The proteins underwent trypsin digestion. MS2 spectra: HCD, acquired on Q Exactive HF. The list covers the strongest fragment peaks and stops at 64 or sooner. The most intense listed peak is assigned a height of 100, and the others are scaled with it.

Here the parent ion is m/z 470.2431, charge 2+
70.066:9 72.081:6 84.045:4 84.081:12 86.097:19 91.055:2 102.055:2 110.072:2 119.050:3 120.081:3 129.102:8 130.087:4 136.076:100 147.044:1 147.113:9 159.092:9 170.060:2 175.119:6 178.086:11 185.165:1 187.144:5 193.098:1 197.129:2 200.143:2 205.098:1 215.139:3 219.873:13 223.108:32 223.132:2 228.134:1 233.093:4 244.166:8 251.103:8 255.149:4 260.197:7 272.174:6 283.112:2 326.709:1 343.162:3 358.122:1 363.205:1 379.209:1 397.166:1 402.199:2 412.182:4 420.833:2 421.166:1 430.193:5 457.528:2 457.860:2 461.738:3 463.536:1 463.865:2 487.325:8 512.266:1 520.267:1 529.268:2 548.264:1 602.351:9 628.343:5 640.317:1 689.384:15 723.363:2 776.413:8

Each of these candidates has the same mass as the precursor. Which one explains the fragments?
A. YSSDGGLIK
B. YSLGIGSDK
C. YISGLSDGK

YSSDGGLIK, labeled A.

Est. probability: 0.99
Fragment assignments:
* 84.081 = imm. K-NH3
* 86.097 = imm. L/I
* 129.102 = y1-H2O
* 130.087 = y1-NH3
* 136.076 = imm. Y
* 147.113 = y1
* 223.108 = a2
* 228.134 = int. GGL
* 233.093 = b2-H2O
* 244.166 = y5(2+)
* 251.103 = b2
* 260.197 = y2
* 343.162 = int. DGGL
* 487.325 = y5
* 602.351 = y6
* 689.384 = y7
* 776.413 = y8